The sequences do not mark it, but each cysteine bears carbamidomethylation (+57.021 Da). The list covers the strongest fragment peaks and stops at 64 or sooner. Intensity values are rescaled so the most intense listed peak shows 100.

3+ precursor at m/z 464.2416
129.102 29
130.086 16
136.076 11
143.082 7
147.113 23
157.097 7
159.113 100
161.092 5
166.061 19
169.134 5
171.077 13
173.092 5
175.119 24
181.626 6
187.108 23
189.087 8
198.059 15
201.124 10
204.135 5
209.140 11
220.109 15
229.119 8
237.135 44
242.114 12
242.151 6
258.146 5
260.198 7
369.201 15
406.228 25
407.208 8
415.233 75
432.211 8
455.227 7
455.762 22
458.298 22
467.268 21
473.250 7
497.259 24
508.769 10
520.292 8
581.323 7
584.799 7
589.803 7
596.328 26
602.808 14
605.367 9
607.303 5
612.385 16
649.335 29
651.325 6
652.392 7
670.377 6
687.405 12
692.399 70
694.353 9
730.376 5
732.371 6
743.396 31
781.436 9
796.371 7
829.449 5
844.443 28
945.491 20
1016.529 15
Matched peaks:
159.113	a2
743.396	y6
844.443	y7
596.328	y5
497.259	y4
175.119	y1
187.108	b2
945.491	y8
369.201	y3
1016.529	y9
602.808	y11 2+
508.769	y9 2+
473.250	y8 2+
Putative peptide: SVSTATTFVQGHR 0.99
Modifications: none
Chemical formula: C59H95N19O20
Precursor mass error: +2.1 ppm
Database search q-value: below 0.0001
Order not shown by the fragments: S1-V2, S3-T4, G11-H12

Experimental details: This one is from Cricetulus griseus. Cells treated briefly with cycloheximide, pelleted, RIPA lysis with sonication, semi-automated SP3 tryptic digestion; nano-LC C18 (50 cm PepMap) 140 min gradient, Orbitrap Eclipse positive-mode DDA with HCD, Orbitrap MS2. The sample: strain: CHO-K1GS (non-antibody producing); material: cell pellet; medium: CD FortiCHO with 4 mM L-glutamine; treatment: cycloheximide before harvest; dose: 100 µg/ml for 5 min; time: 96 h (exponential phase). The digest was prepared with trypsin. Measured on Orbitrap Eclipse (HCD).